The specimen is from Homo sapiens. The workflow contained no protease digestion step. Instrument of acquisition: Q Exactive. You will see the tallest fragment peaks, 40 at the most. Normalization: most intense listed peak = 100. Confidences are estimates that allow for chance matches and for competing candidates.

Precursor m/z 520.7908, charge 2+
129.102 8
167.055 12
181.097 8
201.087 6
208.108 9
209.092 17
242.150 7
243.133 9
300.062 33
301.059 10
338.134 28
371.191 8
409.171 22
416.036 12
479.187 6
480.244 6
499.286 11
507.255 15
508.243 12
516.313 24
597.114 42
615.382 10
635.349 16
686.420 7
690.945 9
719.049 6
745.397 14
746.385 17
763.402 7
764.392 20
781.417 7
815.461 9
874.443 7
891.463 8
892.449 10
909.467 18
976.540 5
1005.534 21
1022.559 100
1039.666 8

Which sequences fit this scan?
QPEAVKQQL, 99%

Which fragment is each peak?
201.09	int(EA)
208.11	b2-H2O
209.09	b2-NH3
242.15	y2-H2O
243.13	y2-NH3
338.13	b3-NH3
371.19	y3-NH3
409.17	b4-NH3
499.29	y4-NH3
507.26	b5-H2O
508.24	b5-NH3
516.31	y4
615.38	y5
635.35	b6-H2O
686.42	y6
763.40	b7-H2O
764.39	b7-NH3
781.42	b7
815.46	y7
891.46	b8-H2O
892.45	b8-NH3

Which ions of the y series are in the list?
y4, y5, y6 and y7.